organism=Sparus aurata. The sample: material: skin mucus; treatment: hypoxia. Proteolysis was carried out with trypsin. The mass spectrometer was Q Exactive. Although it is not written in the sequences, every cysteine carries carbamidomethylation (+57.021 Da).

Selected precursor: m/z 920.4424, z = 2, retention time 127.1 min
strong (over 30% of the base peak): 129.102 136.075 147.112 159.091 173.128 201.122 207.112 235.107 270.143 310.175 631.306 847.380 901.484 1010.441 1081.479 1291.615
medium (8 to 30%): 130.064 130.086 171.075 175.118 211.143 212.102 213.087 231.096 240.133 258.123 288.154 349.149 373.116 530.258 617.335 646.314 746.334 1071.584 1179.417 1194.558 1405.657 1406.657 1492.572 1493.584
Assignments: y1 +K (147.11) | y2 +Y (310.18) | y4 +GY (530.26) | y5 +T (631.31) | y6 +D (746.33) | y7 +T (847.38) | y8 +Y (1010.44) | y9 +A (1081.48) | y10 +L (1194.56) | y11 +P (1291.62) | y12 +N (1405.66) | b2 +TV (201.12) | b3 +S (288.15) | b6 +FNP (646.31) | y1-H2O (129.10) | y1-NH3 (130.09) | b3-H2O (270.14) | a2 (173.13) | int. SF-CO (207.11) | int. PL (211.14) | int. NP (212.10) | int. SF (235.11) | int. SFN (349.15) | immonium Y (136.08) | y12 13C (1406.66)
Sequence: TVSFNPLAYTDTGYYK
Chance of being right: 0.99
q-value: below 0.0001 | Protein's organism: Sparus aurata | Measured neutral mass: 1838.870 Da | Order not fixed by the main ion series: T1-V2, G13-Y14